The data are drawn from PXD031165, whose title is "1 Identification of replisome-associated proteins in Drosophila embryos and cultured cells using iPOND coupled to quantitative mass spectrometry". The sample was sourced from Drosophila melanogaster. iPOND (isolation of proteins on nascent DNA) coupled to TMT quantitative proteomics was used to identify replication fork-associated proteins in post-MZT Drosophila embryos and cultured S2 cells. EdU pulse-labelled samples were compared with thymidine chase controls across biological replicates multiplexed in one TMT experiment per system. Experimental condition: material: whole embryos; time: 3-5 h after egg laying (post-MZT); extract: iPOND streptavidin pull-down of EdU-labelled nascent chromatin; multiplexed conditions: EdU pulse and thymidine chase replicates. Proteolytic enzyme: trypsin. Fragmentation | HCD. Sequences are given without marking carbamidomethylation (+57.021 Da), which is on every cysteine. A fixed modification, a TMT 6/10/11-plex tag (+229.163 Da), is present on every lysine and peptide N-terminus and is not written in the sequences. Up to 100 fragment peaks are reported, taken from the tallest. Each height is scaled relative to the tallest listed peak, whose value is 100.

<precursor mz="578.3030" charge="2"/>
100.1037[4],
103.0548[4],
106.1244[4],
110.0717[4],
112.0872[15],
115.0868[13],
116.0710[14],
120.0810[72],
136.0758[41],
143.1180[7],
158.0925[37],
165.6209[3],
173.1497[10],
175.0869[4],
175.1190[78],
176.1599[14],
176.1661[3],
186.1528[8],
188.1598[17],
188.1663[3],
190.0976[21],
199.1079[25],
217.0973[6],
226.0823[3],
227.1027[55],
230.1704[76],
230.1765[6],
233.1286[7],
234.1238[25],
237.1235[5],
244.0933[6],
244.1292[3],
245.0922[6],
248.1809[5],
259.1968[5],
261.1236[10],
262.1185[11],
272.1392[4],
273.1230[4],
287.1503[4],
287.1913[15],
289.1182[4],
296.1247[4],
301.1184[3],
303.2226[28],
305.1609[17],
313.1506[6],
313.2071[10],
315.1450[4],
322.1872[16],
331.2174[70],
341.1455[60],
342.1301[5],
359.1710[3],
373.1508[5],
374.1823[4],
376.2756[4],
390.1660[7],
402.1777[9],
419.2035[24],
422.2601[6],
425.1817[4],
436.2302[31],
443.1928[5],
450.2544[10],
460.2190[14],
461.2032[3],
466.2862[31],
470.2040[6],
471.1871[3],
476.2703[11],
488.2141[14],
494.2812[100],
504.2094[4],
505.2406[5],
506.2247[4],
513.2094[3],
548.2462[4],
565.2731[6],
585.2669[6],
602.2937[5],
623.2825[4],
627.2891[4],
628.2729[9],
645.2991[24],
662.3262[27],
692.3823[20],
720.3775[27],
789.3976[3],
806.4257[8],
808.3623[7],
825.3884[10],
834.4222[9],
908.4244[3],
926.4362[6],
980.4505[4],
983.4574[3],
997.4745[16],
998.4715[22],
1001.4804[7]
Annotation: y1 +R (175.1190), y2 +F (322.1872), y3 +N (436.2302), y4 +E (565.2731), y5 +P (662.3262), y6 +Y (825.3884), b1 +T (331.2174), b2 +Y (494.2812), b4 +PE (720.3775), b5 +N (834.4222), y1-NH3 (158.0925), y2-NH3 (305.1609), y3-NH3 (419.2035), y4-NH3 (548.2462), y5-NH3 (645.2991), y6-NH3 (808.3623), b2-H2O (476.2703), a1 (303.2226), a2 (466.2862), a4 (692.3823), a5 (806.4257), internal PE-CO (199.1079), internal EN-H2O (226.0823), internal PE (227.1027), internal YP-CO (233.1286), internal NF-CO (234.1238), internal EN (244.0933), internal YP (261.1236), internal NF (262.1185), internal PEN (341.1455), internal YPE (390.1660), internal PENF (488.2141), internal YPEN (504.2094), Imm-R-NH3 (112.0872), Imm-F (120.0810), Imm-Y (136.0758), cleaved tag (230.1704)
Proposed peptide: TYPENFR [99%]
Mods: only the fixed ones | Precursor mass error: -0.7 ppm | Matched intensity: 71% | Source protein: Elongation factor 1-gamma (eEF1gamma, Q9NJH0) | Protein positions: 8-14 | Species: Drosophila melanogaster | Precursor neutral mass: 1154.591 Da